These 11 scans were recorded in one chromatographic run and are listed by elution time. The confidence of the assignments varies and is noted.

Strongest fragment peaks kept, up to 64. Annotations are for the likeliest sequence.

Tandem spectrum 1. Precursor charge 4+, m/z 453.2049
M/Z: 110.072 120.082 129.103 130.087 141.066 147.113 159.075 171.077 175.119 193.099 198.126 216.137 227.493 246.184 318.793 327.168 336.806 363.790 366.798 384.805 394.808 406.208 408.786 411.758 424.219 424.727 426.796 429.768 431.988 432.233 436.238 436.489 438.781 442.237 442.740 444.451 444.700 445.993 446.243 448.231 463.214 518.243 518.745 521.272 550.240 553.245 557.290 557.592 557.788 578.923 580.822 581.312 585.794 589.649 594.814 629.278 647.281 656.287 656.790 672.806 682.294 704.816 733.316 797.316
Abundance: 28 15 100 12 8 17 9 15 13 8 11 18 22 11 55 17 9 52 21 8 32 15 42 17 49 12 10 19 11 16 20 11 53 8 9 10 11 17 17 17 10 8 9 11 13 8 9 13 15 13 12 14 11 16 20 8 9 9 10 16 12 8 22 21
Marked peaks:
  147.113 y1
  246.184 y2
  553.245 y4
  682.294 y5
  797.316 y6
  463.214 y7^2+
  550.240 y9^2+
  733.316 y12^2+
  442.237 b4
  629.278 b11^2+
  129.103 y1-H2O
  130.087 y1-NH3
  518.243 y9-CH4SO^2+
  327.168 b3-H2O
  424.219 b4-H2O
  521.272 b5-H2O
  518.745 y9-CH4SO^2+ isotope
Interpretation: ESKPPD(+57.02)SSKDEC(+57.02)M(+15.99)VK (60%); or (+57.02)-ESKPPDSSKDEC(+57.02)M(+15.99)VK (5%); or E(+57.02)SKPPDSSKDEC(+57.02)M(+15.99)VK (5%); or anything else (30%)
The site of the modification is ambiguous.

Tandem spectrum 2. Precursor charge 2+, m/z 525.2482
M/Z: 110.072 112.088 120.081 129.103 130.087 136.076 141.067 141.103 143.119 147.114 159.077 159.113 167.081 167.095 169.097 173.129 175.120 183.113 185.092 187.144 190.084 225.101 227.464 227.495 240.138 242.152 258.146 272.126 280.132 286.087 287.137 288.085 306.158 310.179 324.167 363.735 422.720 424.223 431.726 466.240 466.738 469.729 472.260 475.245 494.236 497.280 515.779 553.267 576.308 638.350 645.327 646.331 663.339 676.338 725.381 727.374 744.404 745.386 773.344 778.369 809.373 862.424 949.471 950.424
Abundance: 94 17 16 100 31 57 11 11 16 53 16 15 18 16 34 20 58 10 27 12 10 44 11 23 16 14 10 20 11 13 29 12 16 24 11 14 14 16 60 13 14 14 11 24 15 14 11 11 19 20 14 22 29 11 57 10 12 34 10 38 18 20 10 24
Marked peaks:
  175.120 y1
  576.308 y6
  663.339 y7
  778.369 y8
  950.424 y9
  272.126 b2
  472.260 y5-NH3
  645.327 y7-H2O
  112.088 immonium R-NH3
Interpretation: VD(+57.02)DSSGSIGR (40%); or anything else (60%)

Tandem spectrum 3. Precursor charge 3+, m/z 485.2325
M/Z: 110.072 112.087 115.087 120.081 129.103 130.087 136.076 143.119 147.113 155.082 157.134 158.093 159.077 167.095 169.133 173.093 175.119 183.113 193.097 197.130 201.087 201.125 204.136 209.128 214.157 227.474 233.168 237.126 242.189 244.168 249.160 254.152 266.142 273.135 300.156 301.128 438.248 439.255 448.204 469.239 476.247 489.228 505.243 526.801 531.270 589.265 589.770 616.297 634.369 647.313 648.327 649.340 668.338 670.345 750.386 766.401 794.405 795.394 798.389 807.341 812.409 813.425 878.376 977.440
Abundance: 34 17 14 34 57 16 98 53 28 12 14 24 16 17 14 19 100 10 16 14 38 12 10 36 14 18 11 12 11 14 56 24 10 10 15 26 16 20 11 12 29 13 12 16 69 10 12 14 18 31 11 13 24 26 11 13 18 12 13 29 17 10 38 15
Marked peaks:
  147.113 y1
  647.313 y5
  807.341 y6
  878.376 y7
  977.440 y8
  489.228 y8^2+
  589.265 y10^2+
  129.103 y1-H2O
  130.087 y1-NH3
  249.160 a2
  300.156 internal AEV
  112.087 immonium R-NH3
  136.076 immonium Y
  589.770 y10^2+ isotope
Interpretation: YLAEVAC(+57.02)GDD(+57.02)RK (35%); or YLAEVAC(+57.02)GD(+57.02)DRK (35%); or anything else (30%)
The site of the modification is ambiguous.

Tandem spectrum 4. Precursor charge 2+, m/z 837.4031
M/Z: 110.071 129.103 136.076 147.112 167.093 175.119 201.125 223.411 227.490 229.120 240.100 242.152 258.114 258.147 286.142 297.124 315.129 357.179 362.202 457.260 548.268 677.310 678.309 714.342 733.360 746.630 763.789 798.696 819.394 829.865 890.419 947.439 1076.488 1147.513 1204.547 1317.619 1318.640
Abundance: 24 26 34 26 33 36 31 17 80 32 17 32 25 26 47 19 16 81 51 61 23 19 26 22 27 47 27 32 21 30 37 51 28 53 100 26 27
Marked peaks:
  147.112 y1
  362.202 y3
  548.268 y4
  677.310 y5
  890.419 y7
  947.439 y8
  1076.488 y9
  1147.513 y10
  1204.547 y11
  1317.619 y12
  229.120 b2
  357.179 b3
  129.103 y1-H2O
  258.147 y2-NH3
  714.342 y13-H2O^2+
  201.125 a2
  242.152 internal QL
  315.129 internal GAEG
Interpretation: VEQLGAEGNVEE(+57.02)SQK (70%); or anything else (30%)

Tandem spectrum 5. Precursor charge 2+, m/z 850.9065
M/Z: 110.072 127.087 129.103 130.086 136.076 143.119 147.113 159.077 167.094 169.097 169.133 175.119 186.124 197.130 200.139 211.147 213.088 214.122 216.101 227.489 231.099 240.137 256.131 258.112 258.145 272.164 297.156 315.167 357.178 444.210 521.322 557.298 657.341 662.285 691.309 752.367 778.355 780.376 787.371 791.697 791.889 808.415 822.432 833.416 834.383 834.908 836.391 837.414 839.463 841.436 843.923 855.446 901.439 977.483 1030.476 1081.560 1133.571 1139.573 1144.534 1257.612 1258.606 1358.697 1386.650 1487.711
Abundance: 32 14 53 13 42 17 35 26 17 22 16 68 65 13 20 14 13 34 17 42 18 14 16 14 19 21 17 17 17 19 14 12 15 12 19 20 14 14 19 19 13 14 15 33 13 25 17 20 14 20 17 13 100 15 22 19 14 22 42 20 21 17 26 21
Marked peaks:
  175.119 y1
  691.309 y5
  901.439 y7
  1030.476 y8
  1144.534 y9
  1257.612 y10
  1386.650 y11
  1487.711 y12
  214.122 b2
  315.167 b3
  444.210 b4
  557.298 b5
  787.371 y6-NH3
  297.156 b3-H2O
  186.124 a2
  357.178 internal ELN
  1258.606 y10 isotope
Interpretation: NVTELNEPLSNEE(+57.02)R (35%); or NVTELNEPLSNE(+57.02)ER (35%); or anything else (30%)
The site of the modification is ambiguous.

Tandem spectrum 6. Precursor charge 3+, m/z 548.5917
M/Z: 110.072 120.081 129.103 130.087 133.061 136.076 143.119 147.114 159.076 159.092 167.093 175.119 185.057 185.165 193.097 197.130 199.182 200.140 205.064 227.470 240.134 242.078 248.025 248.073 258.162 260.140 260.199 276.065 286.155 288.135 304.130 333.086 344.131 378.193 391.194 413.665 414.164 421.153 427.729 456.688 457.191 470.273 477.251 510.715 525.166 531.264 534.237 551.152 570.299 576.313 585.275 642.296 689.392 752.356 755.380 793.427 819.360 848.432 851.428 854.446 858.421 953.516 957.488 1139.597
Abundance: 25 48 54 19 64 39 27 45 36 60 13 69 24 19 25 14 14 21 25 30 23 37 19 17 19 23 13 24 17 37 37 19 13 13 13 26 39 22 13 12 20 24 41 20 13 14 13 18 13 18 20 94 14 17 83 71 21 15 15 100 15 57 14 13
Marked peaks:
  175.119 y1
  391.194 y3
  585.275 y4
  642.296 y5
  755.380 y6
  378.193 y6^2+
  854.446 y7
  427.729 y7^2+
  953.516 y8
  1139.597 y9
  570.299 y9^2+
  276.065 b2
  333.086 b3
  286.155 y2-H2O
  248.073 a2
  110.072 immonium H
  159.092 immonium W
Interpretation: DC(+57.02)GATWVVLGH(+57.02)SER (70%); or anything else (30%)

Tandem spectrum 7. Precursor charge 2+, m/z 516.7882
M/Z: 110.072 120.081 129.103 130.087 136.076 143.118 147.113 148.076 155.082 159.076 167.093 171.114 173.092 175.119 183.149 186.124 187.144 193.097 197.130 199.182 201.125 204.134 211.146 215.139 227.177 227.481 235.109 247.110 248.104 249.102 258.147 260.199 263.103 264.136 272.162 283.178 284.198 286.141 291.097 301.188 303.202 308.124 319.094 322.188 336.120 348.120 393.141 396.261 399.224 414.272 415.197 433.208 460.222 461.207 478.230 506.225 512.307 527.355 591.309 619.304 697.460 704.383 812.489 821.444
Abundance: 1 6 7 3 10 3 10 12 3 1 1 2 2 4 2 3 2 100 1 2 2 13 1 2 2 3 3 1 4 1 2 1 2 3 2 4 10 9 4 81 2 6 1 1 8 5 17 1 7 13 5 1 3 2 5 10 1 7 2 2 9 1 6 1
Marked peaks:
  147.113 y1
  204.134 y2
  301.188 y3
  414.272 y4
  527.355 y5
  697.460 y7
  812.489 y8
  336.120 b2
  393.141 b3
  506.225 b4
  619.304 b5
  129.103 y1-H2O
  130.087 y1-NH3
  186.124 y2-H2O
  283.178 y3-H2O
  396.261 y4-H2O
  193.097 a1
  308.124 a2
  478.230 a4
  143.118 internal GI-CO
  155.082 internal PG
  171.114 internal GI
  183.149 internal LP-CO
  199.182 internal II-CO
  211.146 internal LP
  227.177 internal II
  284.198 internal GII
  286.141 internal DGI
  399.224 internal DGII
  136.076 immonium Y
Interpretation: (+57.02)-YDGIILPGK (90%)

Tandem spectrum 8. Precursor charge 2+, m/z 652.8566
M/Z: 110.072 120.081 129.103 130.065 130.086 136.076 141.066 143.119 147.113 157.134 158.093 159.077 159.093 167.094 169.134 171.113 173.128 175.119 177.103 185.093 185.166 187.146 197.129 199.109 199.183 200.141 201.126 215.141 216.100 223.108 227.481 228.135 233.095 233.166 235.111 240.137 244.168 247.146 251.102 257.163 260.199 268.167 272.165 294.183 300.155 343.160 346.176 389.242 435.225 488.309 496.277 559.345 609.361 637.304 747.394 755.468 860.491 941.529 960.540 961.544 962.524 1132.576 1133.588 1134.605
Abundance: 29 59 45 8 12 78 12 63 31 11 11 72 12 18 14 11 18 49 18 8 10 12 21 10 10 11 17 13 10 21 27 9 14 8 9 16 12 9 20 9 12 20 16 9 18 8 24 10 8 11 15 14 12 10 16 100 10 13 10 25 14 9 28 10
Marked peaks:
  147.113 y1
  260.199 y2
  389.242 y3
  488.309 y4
  559.345 y5
  755.468 y7
  941.529 y8
  251.102 b2
  129.103 y1-H2O
  130.086 y1-NH3
  233.095 b2-H2O
  346.176 b3-H2O
  223.108 a2
  268.167 internal PVA
  300.155 internal AVE
  496.277 internal LE(+57.02)PV
  609.361 internal PVAVEL
  136.076 immonium Y
Interpretation: YSLE(+57.02)PVAVELK (90%)

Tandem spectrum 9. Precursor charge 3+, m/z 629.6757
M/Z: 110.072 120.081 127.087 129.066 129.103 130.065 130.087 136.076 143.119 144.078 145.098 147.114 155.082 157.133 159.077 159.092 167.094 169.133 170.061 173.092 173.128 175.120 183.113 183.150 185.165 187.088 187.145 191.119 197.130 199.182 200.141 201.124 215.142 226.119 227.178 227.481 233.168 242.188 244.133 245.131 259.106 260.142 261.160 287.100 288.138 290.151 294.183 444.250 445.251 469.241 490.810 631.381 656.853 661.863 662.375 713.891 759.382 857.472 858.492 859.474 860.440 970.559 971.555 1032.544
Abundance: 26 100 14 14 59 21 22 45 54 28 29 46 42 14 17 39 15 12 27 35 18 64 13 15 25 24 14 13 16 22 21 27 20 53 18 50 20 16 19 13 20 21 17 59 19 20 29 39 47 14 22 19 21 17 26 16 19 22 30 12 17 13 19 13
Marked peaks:
  147.114 y1
  294.183 y2
  656.853 y11^2+
  173.092 b2
  244.133 b3
  129.103 y1-H2O
  130.087 y1-NH3
  155.082 b2-H2O
  226.119 b3-H2O
  145.098 a2
  290.151 internal AAF
  110.072 immonium H
  120.081 immonium F
Interpretation: ATAAFILANEH(+57.02)NVALFK (25%); or ATAAFILANE(+57.02)HNVALFK (15%); or anything else (60%)
The site of the modification is ambiguous.

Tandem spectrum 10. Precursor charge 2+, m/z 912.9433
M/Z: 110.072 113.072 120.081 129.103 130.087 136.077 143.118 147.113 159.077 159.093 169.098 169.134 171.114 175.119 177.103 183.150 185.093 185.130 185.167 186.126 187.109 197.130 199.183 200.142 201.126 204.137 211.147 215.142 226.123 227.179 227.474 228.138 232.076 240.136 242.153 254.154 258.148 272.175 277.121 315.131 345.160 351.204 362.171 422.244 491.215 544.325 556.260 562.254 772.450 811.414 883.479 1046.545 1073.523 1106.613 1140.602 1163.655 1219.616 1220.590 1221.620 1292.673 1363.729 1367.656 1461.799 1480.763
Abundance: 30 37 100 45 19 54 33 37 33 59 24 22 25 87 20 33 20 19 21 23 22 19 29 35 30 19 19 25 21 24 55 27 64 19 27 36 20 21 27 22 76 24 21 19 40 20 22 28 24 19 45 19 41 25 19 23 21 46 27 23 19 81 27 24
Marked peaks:
  175.119 y1
  544.325 y6
  1073.523 y10
  1220.590 y11
  1367.656 y12
  1480.763 y13
  232.076 b2
  345.160 b3
  120.081 immonium F
Interpretation: AC(+57.02)LIFFDEID(+57.02)AIGGAR (15%); or AC(+57.02)LIFFD(+57.02)EIDAIGGAR (15%); or AC(+57.02)LIFFDE(+57.02)IDAIGGAR (10%); or anything else (60%)
The site of the modification is ambiguous.

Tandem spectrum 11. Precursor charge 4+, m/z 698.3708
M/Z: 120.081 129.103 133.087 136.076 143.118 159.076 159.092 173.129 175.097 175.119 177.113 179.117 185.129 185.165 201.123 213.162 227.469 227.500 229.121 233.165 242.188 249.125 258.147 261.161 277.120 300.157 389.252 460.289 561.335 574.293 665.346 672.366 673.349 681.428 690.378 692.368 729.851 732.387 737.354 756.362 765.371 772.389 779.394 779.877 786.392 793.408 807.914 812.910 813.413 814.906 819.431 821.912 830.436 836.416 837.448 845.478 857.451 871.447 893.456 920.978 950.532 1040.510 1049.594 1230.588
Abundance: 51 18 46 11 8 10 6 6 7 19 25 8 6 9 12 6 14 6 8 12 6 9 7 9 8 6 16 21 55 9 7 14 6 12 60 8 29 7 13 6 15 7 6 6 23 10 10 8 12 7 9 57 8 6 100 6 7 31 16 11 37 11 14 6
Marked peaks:
  175.119 y1
  389.252 y3
  460.289 y4
  561.335 y5
  690.378 y6
  837.448 y7
  950.532 y8
  1049.594 y9
  242.188 b2
  1230.588 b10
  729.851 b12^2+
  786.392 b13^2+
  821.912 b14^2+
  871.447 b15^2+
  920.978 b16^2+
  672.366 y6-H2O
  673.349 y6-NH3
  819.431 y7-H2O
  177.113 b3-H2O^2+
  812.910 b14-H2O^2+
  173.129 internal TV-CO
  185.129 internal LA
  185.165 internal VL-CO
  201.123 internal TV
  213.162 internal VL
  233.165 internal LF-CO
  249.125 internal FE-CO
  258.147 internal KE
  261.161 internal LF
  277.120 internal FE
  300.157 internal DLA
  120.081 immonium F
  813.413 b14-H2O^2+ isotope
Interpretation: IKEDEDD(+57.02)KTVLDLAVVLFETATLR (15%); or IKEDED(+57.02)DKTVLDLAVVLFETATLR (15%); or IKED(+57.02)EDDKTVLDLAVVLFETATLR (15%); or IKEDE(+57.02)DDKTVLDLAVVLFETATLR (10%); or anything else (45%)
The site of the modification is ambiguous.

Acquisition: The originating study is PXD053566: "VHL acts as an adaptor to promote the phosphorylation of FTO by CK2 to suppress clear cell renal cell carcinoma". The sample was taken from Homo sapiens. Digestion: trypsin. The mass spectrometer used was Q Exactive HF, with HCD as the fragmentation method.